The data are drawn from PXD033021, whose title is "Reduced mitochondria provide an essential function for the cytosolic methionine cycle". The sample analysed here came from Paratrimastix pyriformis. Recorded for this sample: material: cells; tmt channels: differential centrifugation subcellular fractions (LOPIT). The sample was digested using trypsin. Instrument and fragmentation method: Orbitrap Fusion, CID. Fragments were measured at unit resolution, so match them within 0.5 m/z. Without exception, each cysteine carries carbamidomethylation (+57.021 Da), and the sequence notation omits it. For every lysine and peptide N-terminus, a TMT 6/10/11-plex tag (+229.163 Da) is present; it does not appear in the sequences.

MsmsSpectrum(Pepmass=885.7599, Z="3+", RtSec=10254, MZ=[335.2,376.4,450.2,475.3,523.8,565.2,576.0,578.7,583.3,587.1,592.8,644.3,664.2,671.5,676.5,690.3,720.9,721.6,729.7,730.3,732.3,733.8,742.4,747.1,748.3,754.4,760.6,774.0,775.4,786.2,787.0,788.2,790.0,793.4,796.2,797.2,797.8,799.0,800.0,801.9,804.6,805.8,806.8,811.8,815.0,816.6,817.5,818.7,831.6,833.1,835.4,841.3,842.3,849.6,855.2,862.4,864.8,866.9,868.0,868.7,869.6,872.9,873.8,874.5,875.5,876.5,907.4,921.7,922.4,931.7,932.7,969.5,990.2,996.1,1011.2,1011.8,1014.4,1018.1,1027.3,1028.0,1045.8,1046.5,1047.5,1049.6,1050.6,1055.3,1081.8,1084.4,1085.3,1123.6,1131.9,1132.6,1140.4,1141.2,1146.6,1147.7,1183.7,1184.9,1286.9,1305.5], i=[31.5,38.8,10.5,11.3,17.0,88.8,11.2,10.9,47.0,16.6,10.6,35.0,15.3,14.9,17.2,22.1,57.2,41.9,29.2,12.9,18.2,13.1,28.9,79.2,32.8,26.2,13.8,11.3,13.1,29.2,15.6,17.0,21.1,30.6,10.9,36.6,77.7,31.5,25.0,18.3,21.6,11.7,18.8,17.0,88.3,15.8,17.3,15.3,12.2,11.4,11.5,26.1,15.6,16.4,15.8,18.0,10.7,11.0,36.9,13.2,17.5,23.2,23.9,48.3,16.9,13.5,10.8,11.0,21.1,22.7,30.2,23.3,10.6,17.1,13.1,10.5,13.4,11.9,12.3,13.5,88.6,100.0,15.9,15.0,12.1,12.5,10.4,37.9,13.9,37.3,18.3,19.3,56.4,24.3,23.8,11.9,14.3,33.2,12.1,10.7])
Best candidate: ADIAAAVQTLQEMGFSEVDDCR (probable)
Monoisotopic mass: 2654.2519 Da
Intensity explained: 24%
Backbone bonds with an ion: 11 of 21
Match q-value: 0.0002
Protein match: Ubiquitin-like domain-containing protein (PAPYR_9788, A0ABQ8U7K2)
Residues: 670-691
Organism: Paratrimastix pyriformis
Peak labels:
335.2  y(2)
450.2  y(3)
565.2  y(4)
664.2  y(5)
671.5  b(5)
720.9  b(12)^2
742.4  b(6)
793.4  y(6) or y(13)^2
815.0  b(14)^2
862.4  y(7)-H2O
969.5  b(8)
1027.3  y(8)
1046.5  b(18)^2
1084.4  y(9)
1085.3  y(9) 13C
1183.7  b(10)